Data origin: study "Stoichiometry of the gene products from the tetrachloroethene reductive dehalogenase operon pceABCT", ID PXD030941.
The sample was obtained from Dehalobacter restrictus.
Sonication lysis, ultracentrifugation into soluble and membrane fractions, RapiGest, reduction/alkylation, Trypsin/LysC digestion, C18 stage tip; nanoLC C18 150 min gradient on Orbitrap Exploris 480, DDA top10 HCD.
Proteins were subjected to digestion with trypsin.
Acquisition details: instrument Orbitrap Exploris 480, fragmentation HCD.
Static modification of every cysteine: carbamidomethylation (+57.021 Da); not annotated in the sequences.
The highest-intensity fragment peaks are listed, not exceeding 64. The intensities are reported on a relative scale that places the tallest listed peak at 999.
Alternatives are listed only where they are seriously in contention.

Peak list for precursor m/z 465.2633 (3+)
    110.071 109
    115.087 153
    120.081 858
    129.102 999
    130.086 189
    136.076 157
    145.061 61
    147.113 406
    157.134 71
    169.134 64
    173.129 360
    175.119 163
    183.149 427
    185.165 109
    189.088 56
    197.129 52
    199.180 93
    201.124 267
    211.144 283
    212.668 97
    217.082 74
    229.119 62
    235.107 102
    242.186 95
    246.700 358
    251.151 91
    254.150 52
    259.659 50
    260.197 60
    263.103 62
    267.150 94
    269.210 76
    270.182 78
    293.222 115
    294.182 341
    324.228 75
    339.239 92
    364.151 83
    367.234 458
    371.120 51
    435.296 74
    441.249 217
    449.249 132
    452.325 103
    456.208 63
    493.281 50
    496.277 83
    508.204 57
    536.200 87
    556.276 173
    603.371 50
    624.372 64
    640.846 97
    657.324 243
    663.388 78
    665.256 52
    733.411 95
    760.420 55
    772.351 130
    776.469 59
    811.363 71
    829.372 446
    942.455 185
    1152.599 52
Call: IKPLLGDTDFFK [99%]
Modifications: none
Formula: C67H104N14O18
Error: +2.0 ppm
Bond coverage: 11 of 11
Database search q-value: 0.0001
Protein: Methionine--tRNA ligase (metG, A0A857DEP2)
Location: 468-479
Organism: Dehalobacter restrictus
Ions assigned:
| m/z | ion |
|---|---|
| 120.081 | imm. F |
| 129.102 | y1-H2O |
| 130.086 | y1-NH3 |
| 147.113 | y1 |
| 242.186 | b2 |
| 294.182 | y2 |
| 324.228 | int. PLL |
| 339.239 | b3 |
| 364.151 | int. TDF |
| 435.296 | b4-NH3 |
| 441.249 | y3 |
| 452.325 | b4 |
| 496.277 | int. PLLGD |
| 556.276 | y4 |
| 640.846 | y11^2 |
| 657.324 | y5 |
| 772.351 | y6 |
| 811.363 | y7-H2O |
| 829.372 | y7 |
| 942.455 | y8 |
| 1152.599 | y10 |